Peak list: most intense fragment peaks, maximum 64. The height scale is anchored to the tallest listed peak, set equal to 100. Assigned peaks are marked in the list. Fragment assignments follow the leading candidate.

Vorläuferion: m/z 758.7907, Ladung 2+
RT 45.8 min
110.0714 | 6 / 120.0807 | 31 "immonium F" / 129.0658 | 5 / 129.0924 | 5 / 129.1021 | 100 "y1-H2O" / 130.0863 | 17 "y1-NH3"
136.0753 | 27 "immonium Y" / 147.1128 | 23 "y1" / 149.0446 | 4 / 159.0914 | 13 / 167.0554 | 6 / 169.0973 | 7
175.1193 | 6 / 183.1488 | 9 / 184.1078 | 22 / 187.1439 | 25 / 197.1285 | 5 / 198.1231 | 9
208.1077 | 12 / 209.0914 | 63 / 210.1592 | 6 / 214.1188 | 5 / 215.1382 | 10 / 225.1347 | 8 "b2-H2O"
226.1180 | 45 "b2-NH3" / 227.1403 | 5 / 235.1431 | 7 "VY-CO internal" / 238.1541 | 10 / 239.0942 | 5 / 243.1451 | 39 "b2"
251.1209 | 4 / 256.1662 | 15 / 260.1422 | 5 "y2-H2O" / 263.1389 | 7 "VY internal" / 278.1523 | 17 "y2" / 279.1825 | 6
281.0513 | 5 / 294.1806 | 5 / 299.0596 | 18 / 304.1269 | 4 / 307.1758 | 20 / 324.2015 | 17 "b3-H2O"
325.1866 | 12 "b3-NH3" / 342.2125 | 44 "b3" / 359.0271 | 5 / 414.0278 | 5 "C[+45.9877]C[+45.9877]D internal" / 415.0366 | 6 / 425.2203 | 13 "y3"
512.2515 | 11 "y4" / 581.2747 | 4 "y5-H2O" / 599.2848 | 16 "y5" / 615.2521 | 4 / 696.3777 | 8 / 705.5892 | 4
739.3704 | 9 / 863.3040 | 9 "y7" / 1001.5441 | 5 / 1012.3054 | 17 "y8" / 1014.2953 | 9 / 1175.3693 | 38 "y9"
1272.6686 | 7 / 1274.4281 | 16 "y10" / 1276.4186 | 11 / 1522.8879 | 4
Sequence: NKVYC[+45.9877]C[+45.9877]DSSFMK
Match probability: 90%
Source protein: mitogen-activated protein kinase kinase kinase (MAP3K5, A0A8C0M897)
Location: 213-224
Precursor neutral mass: 1515.567 Da

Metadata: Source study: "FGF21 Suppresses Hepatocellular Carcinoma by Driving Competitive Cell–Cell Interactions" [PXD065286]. The sample under study is from Canis lupus familiaris. The study asks how oncogenic hepatocytes trigger cell competition through FGF21, and whether S-nitrosylation of ASK1 drives this. This proteomics run maps S-nitrosylated cysteines on FLAG-tagged canine ASK1 from MDCK cells after tetracycline-induced Scrib knockdown. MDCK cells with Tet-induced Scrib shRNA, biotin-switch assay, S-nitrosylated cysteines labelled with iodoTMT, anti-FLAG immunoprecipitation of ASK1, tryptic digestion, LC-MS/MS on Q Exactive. Recorded for this sample: strain: MDCK; material: cells; genotype: FLAG-tagged ASK1 stable expression with tetracycline-inducible Scrib shRNA; extract: biotin switch, anti-FLAG immunoprecipitation of ASK1, trypsin digest. Digestion was done with trypsin. Run on Q Exactive.